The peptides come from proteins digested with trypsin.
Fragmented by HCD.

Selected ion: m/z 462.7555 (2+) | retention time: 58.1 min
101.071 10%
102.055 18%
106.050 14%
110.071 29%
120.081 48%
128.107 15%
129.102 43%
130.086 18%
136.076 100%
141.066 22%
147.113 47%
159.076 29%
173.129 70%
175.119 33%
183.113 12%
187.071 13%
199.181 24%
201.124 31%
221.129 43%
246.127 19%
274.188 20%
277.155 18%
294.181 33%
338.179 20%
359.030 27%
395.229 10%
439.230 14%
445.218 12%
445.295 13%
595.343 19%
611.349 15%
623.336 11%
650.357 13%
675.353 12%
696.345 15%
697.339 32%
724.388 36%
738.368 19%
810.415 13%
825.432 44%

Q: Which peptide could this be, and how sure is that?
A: VTESTLFK (confidence 0.99)

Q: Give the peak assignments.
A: {"147.113": "y1 +K", "294.181": "y2 +F", "595.343": "y5 +STL", "724.388": "y6 +E", "825.432": "y7 +T", "201.124": "b2 +VT", "129.102": "y1-18", "130.086": "y1-17", "277.155": "y2-17", "183.113": "b2-18", "173.129": "a2", "102.055": "immonium E", "120.081": "immonium F"}

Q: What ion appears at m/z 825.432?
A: The ion at m/z 825.432 is y7, corresponding to the last 7 residues (TESTLFK), charge 1+.

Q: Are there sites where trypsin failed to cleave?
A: Missed cleavages: none.

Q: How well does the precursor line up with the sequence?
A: The expected m/z is 462.7555, making the error +0.1 ppm.

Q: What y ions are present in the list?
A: y1, y2, y5, y6 and y7.